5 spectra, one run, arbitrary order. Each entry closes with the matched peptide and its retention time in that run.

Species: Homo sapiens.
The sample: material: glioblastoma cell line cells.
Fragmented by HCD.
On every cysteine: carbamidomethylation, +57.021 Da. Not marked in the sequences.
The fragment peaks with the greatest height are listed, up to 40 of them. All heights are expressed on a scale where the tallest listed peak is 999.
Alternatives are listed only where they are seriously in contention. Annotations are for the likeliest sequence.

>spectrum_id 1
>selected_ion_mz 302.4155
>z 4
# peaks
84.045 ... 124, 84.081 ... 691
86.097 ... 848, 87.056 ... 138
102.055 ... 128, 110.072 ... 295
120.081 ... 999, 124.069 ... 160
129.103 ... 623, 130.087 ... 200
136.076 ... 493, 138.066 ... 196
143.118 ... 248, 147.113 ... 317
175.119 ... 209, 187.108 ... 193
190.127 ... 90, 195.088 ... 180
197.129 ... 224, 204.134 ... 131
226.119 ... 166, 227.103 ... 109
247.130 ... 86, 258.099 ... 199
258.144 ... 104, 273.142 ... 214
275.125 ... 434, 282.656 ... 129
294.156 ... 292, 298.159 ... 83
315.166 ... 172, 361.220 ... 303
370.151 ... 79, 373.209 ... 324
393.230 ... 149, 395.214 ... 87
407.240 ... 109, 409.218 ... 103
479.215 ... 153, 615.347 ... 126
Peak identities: 147.11 = y1 +K, 373.21 = y3 +PE, 187.11 = y3(2+), 615.35 = y5 +NK, 393.23 = y7(2+) +GI, 275.13 = b2 +HH, 138.07 = b2(2+), 479.22 = b4 +FG, 129.10 = y1-H2O, 130.09 = y1-NH3, 258.14 = y2-H2O, 247.13 = a2, 298.16 = precursor-NH3(4+), 227.10 = int(PE), 84.05 = immonium E-H2O, 84.08 = immonium K-NH3, 86.10 = immonium L/I, 87.06 = immonium N, 102.06 = immonium E, 110.07 = immonium H, 120.08 = immonium F
Possible sequences:
1) HHFGINKPEK - 0.99
RT: 35.0 min

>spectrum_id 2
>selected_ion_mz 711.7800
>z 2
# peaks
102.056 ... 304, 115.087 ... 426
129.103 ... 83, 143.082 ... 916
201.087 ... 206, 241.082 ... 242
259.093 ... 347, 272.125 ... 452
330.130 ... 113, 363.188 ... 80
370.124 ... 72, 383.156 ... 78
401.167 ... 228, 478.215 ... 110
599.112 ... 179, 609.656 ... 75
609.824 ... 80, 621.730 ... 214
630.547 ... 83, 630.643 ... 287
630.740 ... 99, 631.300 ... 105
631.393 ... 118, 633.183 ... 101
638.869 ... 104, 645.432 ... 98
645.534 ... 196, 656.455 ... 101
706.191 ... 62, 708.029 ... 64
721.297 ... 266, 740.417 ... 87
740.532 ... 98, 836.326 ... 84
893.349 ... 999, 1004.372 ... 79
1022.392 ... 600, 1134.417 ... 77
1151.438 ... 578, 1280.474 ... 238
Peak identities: 363.19 = y3 +SEK, 478.22 = y4 +D, 721.30 = y6 +DQ, 836.33 = y7 +D, 893.35 = y8 +G, 1022.39 = y9 +Q[Deamidated], 1151.44 = y10 +E, 1280.47 = y11 +E, 143.08 = b2 +AA, 272.13 = b3 +E, 401.17 = b4 +E, 129.10 = y1-H2O, 1004.37 = y9-H2O, 1134.42 = y10-NH3, 383.16 = b4-H2O, 115.09 = a2, 201.09 = int(AE), 241.08 = int(EE-H2O), 259.09 = int(EE), 330.13 = int(AEE), 102.06 = immonium E
Possible sequences:
1) AAEEQ[Deamidated]GDDQDSEK - 0.99
RT: 22.4 min

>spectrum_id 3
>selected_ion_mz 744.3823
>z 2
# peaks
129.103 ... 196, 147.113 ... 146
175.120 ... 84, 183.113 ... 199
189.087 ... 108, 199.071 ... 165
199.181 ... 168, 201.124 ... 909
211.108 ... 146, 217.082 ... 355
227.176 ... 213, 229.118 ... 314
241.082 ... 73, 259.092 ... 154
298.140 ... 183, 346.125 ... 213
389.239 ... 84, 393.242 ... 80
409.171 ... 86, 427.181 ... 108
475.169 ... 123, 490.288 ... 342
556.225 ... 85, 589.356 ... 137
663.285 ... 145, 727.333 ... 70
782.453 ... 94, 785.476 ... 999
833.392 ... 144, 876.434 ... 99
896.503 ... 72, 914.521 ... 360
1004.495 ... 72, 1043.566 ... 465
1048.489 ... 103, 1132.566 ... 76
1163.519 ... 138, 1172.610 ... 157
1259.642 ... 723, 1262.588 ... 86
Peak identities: 147.11 = y1 +K, 389.24 = y3 +LE, 490.29 = y4 +T, 589.36 = y5 +V, 785.48 = y7 +PV, 393.24 = y7(2+), 914.52 = y8 +Q[Deamidated], 1043.57 = y9 +E, 1172.61 = y10 +E, 1259.64 = y11 +S, 229.12 = b2 +EV, 129.10 = y1-H2O, 896.50 = y8-H2O, 211.11 = b2-H2O, 298.14 = b3-H2O, 427.18 = b4-H2O, 556.23 = b5-H2O, 201.12 = a2, 189.09 = int(SE-CO), 199.07 = int(SE-H2O), 217.08 = int(SE), 241.08 = int(EE-H2O), 259.09 = int(EE), 346.13 = int(SEE), 475.17 = int(SEEQ[Deamidated])
Possible sequences:
1) EVSEEQ[Deamidated]PVVTLEK - 0.99
RT: 80.9 min

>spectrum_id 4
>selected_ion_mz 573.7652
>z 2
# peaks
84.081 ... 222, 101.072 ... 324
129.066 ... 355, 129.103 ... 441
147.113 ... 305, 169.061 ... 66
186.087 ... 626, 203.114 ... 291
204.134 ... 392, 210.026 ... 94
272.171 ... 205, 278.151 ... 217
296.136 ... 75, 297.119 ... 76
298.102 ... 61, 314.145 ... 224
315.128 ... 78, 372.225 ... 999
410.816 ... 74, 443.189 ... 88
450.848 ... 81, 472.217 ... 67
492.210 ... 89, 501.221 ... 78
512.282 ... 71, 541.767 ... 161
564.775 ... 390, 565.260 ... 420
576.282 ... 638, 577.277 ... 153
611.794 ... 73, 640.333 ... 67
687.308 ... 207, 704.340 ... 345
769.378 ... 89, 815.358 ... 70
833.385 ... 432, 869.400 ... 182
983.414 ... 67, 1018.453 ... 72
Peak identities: 147.11 = y1 +K, 204.13 = y2 +G, 372.23 = y4 +PA, 576.28 = y6 +GM[Oxidation], 704.34 = y7 +Q, 833.39 = y8 +E, 1018.45 = y10 +GQ, 129.07 = b2 +GA, 186.09 = b3 +G, 314.15 = b4 +Q, 443.19 = b5 +E, 129.10 = y1-H2O, 512.28 = y6-CH4SO, 687.31 = y7-NH3, 472.22 = y9-H2O(2+), 501.22 = y10-NH3(2+), 296.14 = b4-H2O, 297.12 = b4-NH3, 101.07 = a2, 541.77 = precursor-CH4SO(2+), 315.13 = int(GQE), 84.08 = immonium K-NH3
Possible sequences:
1) GAGQEQGM[Oxidation]PAGK - 0.99
RT: 19.6 min

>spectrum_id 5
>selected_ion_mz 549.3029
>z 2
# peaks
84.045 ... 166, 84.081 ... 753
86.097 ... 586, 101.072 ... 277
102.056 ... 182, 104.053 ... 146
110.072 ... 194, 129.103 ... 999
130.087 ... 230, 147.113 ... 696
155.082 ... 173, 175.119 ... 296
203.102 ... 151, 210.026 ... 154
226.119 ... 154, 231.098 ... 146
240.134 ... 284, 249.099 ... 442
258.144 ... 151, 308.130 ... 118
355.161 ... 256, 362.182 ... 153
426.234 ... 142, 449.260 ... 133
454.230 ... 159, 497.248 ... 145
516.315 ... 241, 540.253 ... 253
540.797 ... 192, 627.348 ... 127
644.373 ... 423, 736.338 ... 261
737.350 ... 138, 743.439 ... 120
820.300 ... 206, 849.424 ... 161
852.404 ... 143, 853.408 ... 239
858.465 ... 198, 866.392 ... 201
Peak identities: 147.11 = y1 +K, 516.32 = y4 +LQQ, 644.37 = y5 +Q, 743.44 = y6 +V, 858.47 = y7 +D, 240.13 = b2 +[Gln->pyro-Glu]-QK, 355.16 = b3 +D, 454.23 = b4 +V, 129.10 = y1-H2O, 130.09 = y1-NH3, 258.14 = y2-NH3, 627.35 = y5-NH3, 84.05 = a1, 426.23 = a4, 84.08 = immonium K-NH3, 86.10 = immonium L/I, 101.07 = immonium Q
Possible sequences:
1) [Gln->pyro-Glu]-QKDVQLQQK - 0.99
RT: 42.1 min